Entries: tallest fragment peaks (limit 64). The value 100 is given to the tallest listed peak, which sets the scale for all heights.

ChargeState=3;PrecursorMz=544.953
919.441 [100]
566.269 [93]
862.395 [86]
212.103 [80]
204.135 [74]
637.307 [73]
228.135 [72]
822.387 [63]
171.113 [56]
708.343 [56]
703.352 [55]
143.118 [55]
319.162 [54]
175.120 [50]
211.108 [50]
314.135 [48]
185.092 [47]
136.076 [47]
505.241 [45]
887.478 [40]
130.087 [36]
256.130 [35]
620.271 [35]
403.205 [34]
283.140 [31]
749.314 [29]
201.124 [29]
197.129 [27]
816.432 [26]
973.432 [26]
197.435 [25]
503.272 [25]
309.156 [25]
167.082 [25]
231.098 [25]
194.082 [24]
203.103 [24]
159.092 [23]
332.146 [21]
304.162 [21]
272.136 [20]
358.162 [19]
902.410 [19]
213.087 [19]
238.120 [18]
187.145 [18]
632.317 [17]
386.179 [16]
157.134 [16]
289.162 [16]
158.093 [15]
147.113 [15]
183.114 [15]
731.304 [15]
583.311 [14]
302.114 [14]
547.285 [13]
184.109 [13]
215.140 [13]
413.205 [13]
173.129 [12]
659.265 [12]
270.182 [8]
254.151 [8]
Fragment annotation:
mz,ion
175.120,y(1) +R
289.162,y(2) +N
403.205,y(3) +N
566.269,y(4) +Y
637.307,y(5) +A
708.343,y(6) +A
822.387,y(7) +N
919.441,y(8) +P
171.113,b(2) +VA
270.182,b(3) +V
158.093,y(1)-NH3
272.136,y(2)-NH3
386.179,y(3)-NH3
902.410,y(8)-NH3
583.311,b(6)-H2O
143.118,a(2)
283.140,internal-PNA
314.135,internal-TET-H2O
332.146,internal-TET
136.076,Y immonium
Proposed peptide: VAVTETLPNAAYNNR (almost certain, 99%)
Molecular formula: C70H113N21O24
Bond coverage: 10 of 14
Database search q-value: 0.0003
Source protein: Olfactomedin 4 (OLFM4, F7DPZ6)
Neutral mass: 1631.837 Da
Order taken from the database: V1-A2, T4-L7

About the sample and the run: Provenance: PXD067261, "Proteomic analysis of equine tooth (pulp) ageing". Sample origin: Equus caballus. Sample conditions: material: dental pulp of cheek tooth; extract: guanidine hydrochloride extract. The proteins underwent trypsin digestion. Tandem mass spectra were obtained on Q Exactive HF.